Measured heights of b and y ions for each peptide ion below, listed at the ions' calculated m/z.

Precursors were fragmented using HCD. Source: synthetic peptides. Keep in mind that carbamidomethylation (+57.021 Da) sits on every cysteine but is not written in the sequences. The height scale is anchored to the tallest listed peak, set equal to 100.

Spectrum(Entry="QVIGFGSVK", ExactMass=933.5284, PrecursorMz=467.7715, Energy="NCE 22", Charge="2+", mzs=np.array([147.1128, 228.1343, 246.1812, 297.6659, 333.2133, 341.2183, 354.2080, 390.2347, 398.2398, 403.7422, 537.3031, 545.3082, 594.3246, 707.4086, 788.4301, 806.4771]), intensities=np.array([6, 23, 2, 1, 2, 4, 53, 38, 1, 1, 14, 1, 100, 75, 1, 3]), annotation=["y(1)", "b(2)", "y(2)", "y(6)++", "y(3)", "b(3)", "y(7)++", "y(4)", "b(4)", "y(8)++", "y(5)", "b(5)", "y(6)", "y(7)", "b(8)", "y(8)"])

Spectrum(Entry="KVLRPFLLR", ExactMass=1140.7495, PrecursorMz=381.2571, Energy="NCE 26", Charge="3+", mzs=np.array([175.1190, 228.1707, 249.1815, 288.2030, 323.2078, 401.2583, 427.7842, 457.8004, 484.3262, 497.3558, 507.3346, 548.3555, 645.4083, 741.4770]), intensities=np.array([3, 1, 1, 1, 1, 1, 1, 47, 1, 1, 100, 1, 5, 1]), annotation=["y(1)", "b(2)", "b(4)++", "y(2)", "y(5)++", "y(6)++", "b(7)++", "y(7)++", "b(8)++", "b(4)", "y(8)++", "y(4)", "y(5)", "b(6)"])

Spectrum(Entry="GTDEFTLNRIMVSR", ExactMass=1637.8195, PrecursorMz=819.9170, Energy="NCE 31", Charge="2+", mzs=np.array([175.1190, 262.1510, 274.1034, 361.2194, 403.1460, 492.2599, 545.3135, 605.3439, 618.8477, 683.3690, 740.8824, 1034.4901, 1278.6147, 1377.6831, 1464.7151]), intensities=np.array([37, 8, 3, 5, 7, 7, 4, 7, 30, 100, 5, 4, 6, 5, 5]), annotation=["y(1)", "y(2)", "b(3)", "y(3)", "b(4)", "y(4)", "y(9)++", "y(5)", "y(10)++", "y(11)++", "y(12)++", "b(9)", "b(11)", "b(12)", "b(13)"])

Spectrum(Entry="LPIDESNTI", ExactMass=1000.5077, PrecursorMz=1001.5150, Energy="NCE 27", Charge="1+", mzs=np.array([211.1441, 233.1496, 324.2282, 347.1925, 434.2245, 439.2551, 563.2672, 568.2977, 655.3297, 678.2941, 769.3727, 791.3781, 870.4203, 888.4309]), intensities=np.array([43, 4, 17, 3, 5, 71, 4, 100, 56, 14, 69, 3, 83, 66]), annotation=["b(2)", "y(2)", "b(3)", "y(3)", "y(4)", "b(4)", "y(5)", "b(5)", "b(6)", "y(6)", "b(7)", "y(7)", "b(8)", "y(8)"])